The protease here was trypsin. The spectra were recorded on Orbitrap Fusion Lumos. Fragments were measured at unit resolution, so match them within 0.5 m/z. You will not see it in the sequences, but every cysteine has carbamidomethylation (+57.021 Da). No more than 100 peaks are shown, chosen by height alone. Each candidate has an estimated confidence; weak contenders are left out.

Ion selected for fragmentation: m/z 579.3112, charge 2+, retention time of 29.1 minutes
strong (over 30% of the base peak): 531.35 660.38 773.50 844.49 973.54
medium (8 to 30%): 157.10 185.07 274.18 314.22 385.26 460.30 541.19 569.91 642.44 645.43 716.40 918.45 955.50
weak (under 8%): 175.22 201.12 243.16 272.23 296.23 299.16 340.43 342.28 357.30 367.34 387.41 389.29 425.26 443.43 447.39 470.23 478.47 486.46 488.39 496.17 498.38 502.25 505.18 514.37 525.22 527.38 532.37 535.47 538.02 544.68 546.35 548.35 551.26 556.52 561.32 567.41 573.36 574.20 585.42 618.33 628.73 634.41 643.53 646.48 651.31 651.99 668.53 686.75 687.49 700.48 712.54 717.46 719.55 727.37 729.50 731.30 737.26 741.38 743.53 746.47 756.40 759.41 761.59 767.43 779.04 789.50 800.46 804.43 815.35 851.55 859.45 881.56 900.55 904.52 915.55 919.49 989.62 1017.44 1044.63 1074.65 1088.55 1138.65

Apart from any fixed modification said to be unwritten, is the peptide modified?
The answer is no.

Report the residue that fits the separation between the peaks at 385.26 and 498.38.
Taking the difference yields 113.12, in agreement with leucine or isoleucine (L/I), residue mass 113.08.

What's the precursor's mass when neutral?
1156.608 Da, calculated as (m/z − 1.00728) × 2.

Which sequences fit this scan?
AIEAIEAADVR, probability 99%

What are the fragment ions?
157.10 y1-H2O+ or a2+ | 175.22 y1+ | 185.07 b2+ | 274.18 y2+ | 296.23 b3-H2O+ | 314.22 b3+ | 357.30 a4+ | 367.34 b4-H2O+ | 385.26 b4+ | 389.29 y3+ | 460.30 y4+ | 498.38 b5+ | 531.35 y5+ | 532.37 y5+ iso1 | 642.44 y6-H2O+ | 643.53 y6-H2O+ iso1 | 660.38 y6+ | 756.40 y7-NH3+ | 773.50 y7+ | 844.49 y8+ | 955.50 y9-H2O+ | 973.54 y9+

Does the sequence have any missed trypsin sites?
The peptide contains none.